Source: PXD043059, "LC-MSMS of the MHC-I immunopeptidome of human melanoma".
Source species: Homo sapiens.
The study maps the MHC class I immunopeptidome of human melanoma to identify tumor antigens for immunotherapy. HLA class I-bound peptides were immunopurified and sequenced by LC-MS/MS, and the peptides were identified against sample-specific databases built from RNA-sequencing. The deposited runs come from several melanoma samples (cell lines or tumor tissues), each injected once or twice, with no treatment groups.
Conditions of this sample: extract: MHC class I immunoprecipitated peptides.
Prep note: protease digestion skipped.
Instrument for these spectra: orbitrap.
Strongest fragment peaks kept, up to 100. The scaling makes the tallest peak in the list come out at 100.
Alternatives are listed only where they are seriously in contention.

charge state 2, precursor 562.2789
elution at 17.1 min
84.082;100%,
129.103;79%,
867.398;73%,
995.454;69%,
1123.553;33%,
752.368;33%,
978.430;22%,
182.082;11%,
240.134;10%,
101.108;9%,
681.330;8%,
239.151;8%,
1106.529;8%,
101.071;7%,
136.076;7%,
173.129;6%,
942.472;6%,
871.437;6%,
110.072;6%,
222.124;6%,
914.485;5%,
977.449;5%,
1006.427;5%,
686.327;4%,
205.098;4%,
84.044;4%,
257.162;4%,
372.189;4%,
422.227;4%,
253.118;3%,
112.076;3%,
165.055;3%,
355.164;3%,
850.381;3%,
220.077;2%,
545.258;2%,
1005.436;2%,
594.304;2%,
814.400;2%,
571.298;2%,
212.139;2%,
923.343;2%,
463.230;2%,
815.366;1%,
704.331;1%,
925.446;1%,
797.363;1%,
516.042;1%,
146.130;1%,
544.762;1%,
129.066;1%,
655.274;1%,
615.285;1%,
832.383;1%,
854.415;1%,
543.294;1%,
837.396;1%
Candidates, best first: {"KQDASRNAAY": 0.99}
Mods: none | Precursor error: +1.3 ppm | Cleavages seen: 7 of 9 | Protein: Nucleoporin Nup37 (NUP37, Q8NFH4) | Position in protein: 2-11 | Precursor neutral mass: 1122.543 Da | Order not shown by the fragments: R6-A8
Labelled peaks:
84.044: Q-NH3 immonium
84.082: K-NH3 immonium
101.071: Q immonium
101.108: a_1
136.076: Y immonium
182.082: y_1
239.151: b_2-H2O
240.134: b_2-NH3
253.118: y_2
257.162: b_2
355.164: b_3-NH3
372.189: b_3
463.230: b_9-NH3²⁺
594.304: y_5
681.330: y_6
752.368: y_7
850.381: y_8-NH3
854.415: b_8-NH3
867.398: y_8
871.437: b_8
914.485: a_9
925.446: b_9-NH3
942.472: b_9
977.449: y_9-H2O
978.430: y_9-NH3
995.454: y_9
1123.553: parent